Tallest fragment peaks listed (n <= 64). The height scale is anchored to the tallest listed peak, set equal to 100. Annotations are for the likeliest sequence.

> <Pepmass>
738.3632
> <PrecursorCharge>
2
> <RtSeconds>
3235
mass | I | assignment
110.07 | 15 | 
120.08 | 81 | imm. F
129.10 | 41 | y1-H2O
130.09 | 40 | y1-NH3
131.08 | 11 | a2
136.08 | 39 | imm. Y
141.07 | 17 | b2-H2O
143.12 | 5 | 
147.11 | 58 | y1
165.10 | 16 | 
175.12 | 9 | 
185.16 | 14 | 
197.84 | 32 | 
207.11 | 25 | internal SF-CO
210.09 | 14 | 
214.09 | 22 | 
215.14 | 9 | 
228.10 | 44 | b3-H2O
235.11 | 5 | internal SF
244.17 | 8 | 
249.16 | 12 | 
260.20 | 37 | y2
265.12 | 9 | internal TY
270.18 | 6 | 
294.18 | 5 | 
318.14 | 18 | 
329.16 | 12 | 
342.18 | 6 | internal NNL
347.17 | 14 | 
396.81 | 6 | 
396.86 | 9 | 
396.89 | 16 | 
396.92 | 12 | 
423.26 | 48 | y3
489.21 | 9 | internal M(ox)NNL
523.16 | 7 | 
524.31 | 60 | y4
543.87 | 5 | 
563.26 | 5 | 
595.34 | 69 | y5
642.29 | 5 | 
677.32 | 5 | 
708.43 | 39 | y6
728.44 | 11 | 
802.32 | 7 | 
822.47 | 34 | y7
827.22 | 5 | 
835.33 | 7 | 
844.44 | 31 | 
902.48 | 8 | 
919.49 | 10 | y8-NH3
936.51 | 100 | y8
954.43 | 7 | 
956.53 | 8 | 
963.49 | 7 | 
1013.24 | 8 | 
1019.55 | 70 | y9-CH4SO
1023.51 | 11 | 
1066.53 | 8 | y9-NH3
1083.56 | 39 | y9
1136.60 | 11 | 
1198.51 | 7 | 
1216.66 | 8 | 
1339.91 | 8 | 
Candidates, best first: {"GTSFM(ox)NNLATYIK": "99%"}
Modifications: oxidation on M5
Formula: C65H102N16O21S
Calculated mass: 1474.7126 Da
Error: -0.5 ppm
Share of listed intensity explained: 68%

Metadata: Sample source (organism): Schistosoma mansoni. Experimental condition: material: esophageal fragment of adult worm; time: adult, 45 days after mouse infection. Proteolysis: trypsin. Acquired on Q Exactive HF.